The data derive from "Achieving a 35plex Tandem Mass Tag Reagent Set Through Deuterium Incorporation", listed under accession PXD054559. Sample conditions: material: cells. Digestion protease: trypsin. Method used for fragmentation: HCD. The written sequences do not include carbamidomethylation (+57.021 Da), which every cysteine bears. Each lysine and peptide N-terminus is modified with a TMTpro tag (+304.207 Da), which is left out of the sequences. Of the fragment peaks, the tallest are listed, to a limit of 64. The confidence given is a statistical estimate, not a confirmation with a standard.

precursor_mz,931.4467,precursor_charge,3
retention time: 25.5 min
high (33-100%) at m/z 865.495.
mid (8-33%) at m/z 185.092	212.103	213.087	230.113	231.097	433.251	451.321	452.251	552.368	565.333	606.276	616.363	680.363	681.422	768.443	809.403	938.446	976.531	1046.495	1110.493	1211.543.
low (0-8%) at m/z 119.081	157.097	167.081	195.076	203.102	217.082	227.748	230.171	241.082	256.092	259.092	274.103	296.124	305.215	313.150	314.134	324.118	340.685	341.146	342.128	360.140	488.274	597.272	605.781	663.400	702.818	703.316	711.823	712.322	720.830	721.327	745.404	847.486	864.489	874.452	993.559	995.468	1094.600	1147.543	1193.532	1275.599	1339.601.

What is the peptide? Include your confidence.
M[Oxidation]LDEEGDTQTEETQPSETK - firm, 99%

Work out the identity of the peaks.
int PS-CO: 157.097
int PS-H2O: 167.081
int PS: 185.092
int TE-CO: 203.102
int TQ-H2O: 212.103
int TE-H2O: 213.087
int DT: 217.082
int TQ: 230.113
int TE: 231.097
int EE-H2O: 241.082
int GDT-H2O: 256.092
int EE: 259.092
int GDT: 274.103
int PSE-H2O: 296.124
whole tag: 305.215
int QPS: 313.150
int PSE: 314.134
int TEE-H2O: 342.128
int TEE: 360.140
y5^2: 433.251
y1: 451.321
b1: 452.251
y6-H2O^2: 488.274
y2: 552.368
b2: 565.333
b3-CH4SO: 616.363
y3-H2O: 663.400
b3: 680.363
b4-CH4SO: 745.404
y4: 768.443
b4: 809.403
y5-H2O: 847.486
y5: 865.495
b5-CH4SO: 874.452
b5: 938.446
y6-NH3: 976.531
y6: 993.559
b6: 995.468
b7-CH4SO: 1046.495
y7: 1094.600
b7: 1110.493
b8-CH4SO: 1147.543
b8-H2O: 1193.532
b8: 1211.543
b9-CH4SO: 1275.599
b9: 1339.601